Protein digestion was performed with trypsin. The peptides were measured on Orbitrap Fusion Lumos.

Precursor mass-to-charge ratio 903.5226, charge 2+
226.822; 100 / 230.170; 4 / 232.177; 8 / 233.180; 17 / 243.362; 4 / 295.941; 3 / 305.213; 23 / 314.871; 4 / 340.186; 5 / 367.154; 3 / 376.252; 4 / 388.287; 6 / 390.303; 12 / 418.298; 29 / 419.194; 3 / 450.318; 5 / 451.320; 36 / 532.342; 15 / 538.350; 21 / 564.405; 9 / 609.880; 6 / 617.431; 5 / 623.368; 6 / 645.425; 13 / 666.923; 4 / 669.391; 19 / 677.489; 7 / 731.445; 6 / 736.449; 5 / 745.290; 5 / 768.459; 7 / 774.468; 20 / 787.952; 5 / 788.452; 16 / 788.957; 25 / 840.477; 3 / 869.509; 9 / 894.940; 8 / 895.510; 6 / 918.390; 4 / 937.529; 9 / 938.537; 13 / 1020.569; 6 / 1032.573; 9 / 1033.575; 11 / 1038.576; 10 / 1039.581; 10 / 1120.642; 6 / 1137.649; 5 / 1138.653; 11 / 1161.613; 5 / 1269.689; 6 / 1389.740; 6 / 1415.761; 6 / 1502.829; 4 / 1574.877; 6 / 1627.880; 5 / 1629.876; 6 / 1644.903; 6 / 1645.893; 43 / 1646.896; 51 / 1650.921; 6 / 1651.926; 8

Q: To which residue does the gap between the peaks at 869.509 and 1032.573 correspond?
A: The peaks are 163.064 apart, matching tyrosine (Y) with residue mass 163.063.

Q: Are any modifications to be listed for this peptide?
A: Yes, namely a TMTpro tag on the N-terminus and a TMTpro tag on K10.

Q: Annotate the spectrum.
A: 451.32 is y(1); 538.35 is y(2); 669.39 is y(3); 768.46 is y(4); 869.51 is y(5); 1032.57 is y(6); 1161.61 is y(7); 418.30 is b(1); 532.34 is b(2); 645.43 is b(3); 774.47 is b(4); 937.53 is b(5); 1038.58 is b(6); 1137.65 is b(7); 1020.57 is b(6)-H2O; 390.30 is a(1); 617.43 is a(3); 419.19 is TVMS internal; 305.21 is intact tag; 1033.58 is y(6) isotope; 1039.58 is b(6) isotope

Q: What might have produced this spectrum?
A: (+304.21)-LNLEYTVMSK(+304.21), probability 99%

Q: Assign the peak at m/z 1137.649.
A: m/z 1137.649 represents b(7), namely the first 7 residues (LNLEYTV), charge 1+.